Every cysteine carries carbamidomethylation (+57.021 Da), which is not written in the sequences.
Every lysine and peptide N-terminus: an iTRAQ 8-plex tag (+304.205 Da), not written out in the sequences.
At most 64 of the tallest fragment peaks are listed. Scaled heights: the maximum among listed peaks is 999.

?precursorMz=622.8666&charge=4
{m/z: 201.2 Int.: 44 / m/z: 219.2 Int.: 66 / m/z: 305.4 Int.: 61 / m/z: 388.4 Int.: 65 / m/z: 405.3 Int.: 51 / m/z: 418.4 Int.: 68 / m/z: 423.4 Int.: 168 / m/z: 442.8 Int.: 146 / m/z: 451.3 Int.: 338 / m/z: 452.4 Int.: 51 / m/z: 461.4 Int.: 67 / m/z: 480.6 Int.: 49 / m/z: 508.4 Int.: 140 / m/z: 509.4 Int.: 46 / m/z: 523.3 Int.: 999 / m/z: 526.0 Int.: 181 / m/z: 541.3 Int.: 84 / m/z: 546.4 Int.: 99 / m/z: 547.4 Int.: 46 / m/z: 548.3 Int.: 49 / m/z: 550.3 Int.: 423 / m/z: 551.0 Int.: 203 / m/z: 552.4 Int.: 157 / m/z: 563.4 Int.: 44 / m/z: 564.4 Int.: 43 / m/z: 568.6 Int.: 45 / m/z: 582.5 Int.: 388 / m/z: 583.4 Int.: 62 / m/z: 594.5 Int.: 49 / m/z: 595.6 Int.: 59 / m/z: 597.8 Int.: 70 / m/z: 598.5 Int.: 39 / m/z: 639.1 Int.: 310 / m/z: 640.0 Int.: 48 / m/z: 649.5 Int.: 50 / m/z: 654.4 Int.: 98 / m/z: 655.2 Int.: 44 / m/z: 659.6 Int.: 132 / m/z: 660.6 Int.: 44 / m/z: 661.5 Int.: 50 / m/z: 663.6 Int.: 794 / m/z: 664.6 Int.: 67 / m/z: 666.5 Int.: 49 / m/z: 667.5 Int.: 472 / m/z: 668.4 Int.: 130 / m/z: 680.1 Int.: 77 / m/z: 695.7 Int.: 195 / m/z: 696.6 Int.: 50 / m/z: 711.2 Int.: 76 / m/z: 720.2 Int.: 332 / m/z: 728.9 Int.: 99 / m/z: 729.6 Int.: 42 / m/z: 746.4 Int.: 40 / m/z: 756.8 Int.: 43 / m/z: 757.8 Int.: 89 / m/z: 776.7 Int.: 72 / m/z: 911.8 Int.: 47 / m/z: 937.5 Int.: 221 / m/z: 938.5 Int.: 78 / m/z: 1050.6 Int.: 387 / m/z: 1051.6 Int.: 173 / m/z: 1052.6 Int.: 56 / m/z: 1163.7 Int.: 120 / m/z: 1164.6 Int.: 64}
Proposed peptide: ICDDELILIKN(deam)TK
How sure: confident
PTMs: deamidation on N11 | Calculated monoisotopic mass: 2487.4386 Da | Error: -0.5 ppm | Matched intensity: 59% | Bond coverage: 9 of 12 | Source protein: T-complex protein 1 subunit alpha (Tcp1, P28480) | Observed mass: 2487.437 Da | Order not shown by the fragments: C2-E5
Assigned peaks:
{m/z: 201.2 Int.: 44 "unknown" / m/z: 219.2 Int.: 66 "unknown" / m/z: 305.4 Int.: 61 "unknown" / m/z: 388.4 Int.: 65 "unknown" / m/z: 405.3 Int.: 51 "unknown" / m/z: 418.4 Int.: 68 "b1" / m/z: 423.4 Int.: 168 "unknown" / m/z: 442.8 Int.: 146 "y6^3" / m/z: 451.3 Int.: 338 "y1" / m/z: 452.4 Int.: 51 "y1 iso1" / m/z: 461.4 Int.: 67 "unknown" / m/z: 480.6 Int.: 49 "unknown" / m/z: 508.4 Int.: 140 "unknown" / m/z: 509.4 Int.: 46 "unknown" / m/z: 523.3 Int.: 999 "unknown" / m/z: 526.0 Int.: 181 "b6^2" / m/z: 541.3 Int.: 84 "unknown" / m/z: 546.4 Int.: 99 "unknown" / m/z: 547.4 Int.: 46 "unknown" / m/z: 548.3 Int.: 49 "unknown" / m/z: 550.3 Int.: 423 "a2" / m/z: 551.0 Int.: 203 "unknown" / m/z: 552.4 Int.: 157 "y2" / m/z: 563.4 Int.: 44 "unknown" / m/z: 564.4 Int.: 43 "unknown" / m/z: 568.6 Int.: 45 "unknown" / m/z: 582.5 Int.: 388 "b7^2" / m/z: 583.4 Int.: 62 "unknown" / m/z: 594.5 Int.: 49 "unknown" / m/z: 595.6 Int.: 59 "unknown" / m/z: 597.8 Int.: 70 "unknown" / m/z: 598.5 Int.: 39 "unknown" / m/z: 639.1 Int.: 310 "b8^2" / m/z: 640.0 Int.: 48 "unknown" / m/z: 649.5 Int.: 50 "y3-H2O" / m/z: 654.4 Int.: 98 "y6-H2O^2" / m/z: 655.2 Int.: 44 "unknown" / m/z: 659.6 Int.: 132 "unknown" / m/z: 660.6 Int.: 44 "unknown" / m/z: 661.5 Int.: 50 "unknown" / m/z: 663.6 Int.: 794 "y6^2" / m/z: 664.6 Int.: 67 "unknown" / m/z: 666.5 Int.: 49 "unknown" / m/z: 667.5 Int.: 472 "y3" / m/z: 668.4 Int.: 130 "y3 iso1" / m/z: 680.1 Int.: 77 "unknown" / m/z: 695.7 Int.: 195 "b9^2" / m/z: 696.6 Int.: 50 "unknown" / m/z: 711.2 Int.: 76 "unknown" / m/z: 720.2 Int.: 332 "y7^2" / m/z: 728.9 Int.: 99 "unknown" / m/z: 729.6 Int.: 42 "unknown" / m/z: 746.4 Int.: 40 "unknown" / m/z: 756.8 Int.: 43 "unknown" / m/z: 757.8 Int.: 89 "unknown" / m/z: 776.7 Int.: 72 "y8^2" / m/z: 911.8 Int.: 47 "b10^2" / m/z: 937.5 Int.: 221 "b5" / m/z: 938.5 Int.: 78 "b5 iso1" / m/z: 1050.6 Int.: 387 "b6" / m/z: 1051.6 Int.: 173 "b6 iso1" / m/z: 1052.6 Int.: 56 "unknown" / m/z: 1163.7 Int.: 120 "b7" / m/z: 1164.6 Int.: 64 "b7 iso1"}

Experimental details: Sample from Rattus rattus. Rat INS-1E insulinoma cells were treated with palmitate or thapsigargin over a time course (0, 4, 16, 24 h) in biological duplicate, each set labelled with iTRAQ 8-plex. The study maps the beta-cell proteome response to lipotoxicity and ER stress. Sample conditions: material: INS-1E insulinoma cells; strain: INS-1E. Proteins were digested with trypsin. MS instrument: LTQ Orbitrap Velos | fragmentation: CID. Fragment masses are of low resolution, good to about 0.5 m/z.